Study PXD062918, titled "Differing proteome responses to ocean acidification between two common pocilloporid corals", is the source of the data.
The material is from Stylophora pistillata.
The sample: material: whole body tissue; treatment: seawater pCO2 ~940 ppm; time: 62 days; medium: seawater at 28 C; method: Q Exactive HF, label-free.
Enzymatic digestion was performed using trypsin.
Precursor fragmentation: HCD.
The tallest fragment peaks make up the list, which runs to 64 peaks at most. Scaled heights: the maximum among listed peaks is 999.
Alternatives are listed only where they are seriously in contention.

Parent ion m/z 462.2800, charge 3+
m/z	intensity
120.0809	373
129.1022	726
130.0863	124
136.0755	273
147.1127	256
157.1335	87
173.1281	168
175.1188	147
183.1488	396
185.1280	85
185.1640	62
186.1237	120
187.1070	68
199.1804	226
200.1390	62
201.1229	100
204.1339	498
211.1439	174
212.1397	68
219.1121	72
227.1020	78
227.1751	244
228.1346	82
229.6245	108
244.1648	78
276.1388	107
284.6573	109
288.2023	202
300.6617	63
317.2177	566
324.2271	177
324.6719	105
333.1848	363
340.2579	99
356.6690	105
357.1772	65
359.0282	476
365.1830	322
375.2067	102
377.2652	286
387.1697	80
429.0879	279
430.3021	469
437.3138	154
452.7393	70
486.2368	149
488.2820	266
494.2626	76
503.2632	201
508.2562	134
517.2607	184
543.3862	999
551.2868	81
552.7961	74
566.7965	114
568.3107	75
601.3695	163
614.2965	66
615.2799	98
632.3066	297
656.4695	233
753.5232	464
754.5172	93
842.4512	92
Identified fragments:
129.1022,y1-H2O
130.0863,y1-NH3
147.1127,y1
183.1488,internal PI-CO
186.1237,y2-H2O
187.1070,y2-NH3
199.1804,internal IL-CO
200.1390,internal VQ-CO
204.1339,y2
211.1439,internal PI
212.1397,b2-CH4SO
227.1020,internal EP
227.1751,internal IL
228.1346,internal VQ
276.1388,b2
317.2177,y3
324.2271,internal PIL
340.2579,internal ILL
356.6690,b6-NH3^2
357.1772,internal VQE
365.1830,b6^2
375.2067,b3
377.2652,y7^2
430.3021,y4
437.3138,internal PILL
486.2368,b4-NH3
503.2632,b4
543.3862,y5
568.3107,b5-CH4SO
614.2965,b5-H2O
615.2799,b5-NH3
632.3066,b5
656.4695,y6
753.5232,y7
842.4512,b7
Best candidate: M(+15.99)KVQEPILLLGK, very strong, 99%
Modifications: oxidation on M1 | Calculated monoisotopic mass: 1383.8160 Da | Matched intensity: 65% | Bonds covered: 10 of 11 | From protein: Small ribosomal subunit protein uS9 (rps16, A0A2B4SPI2)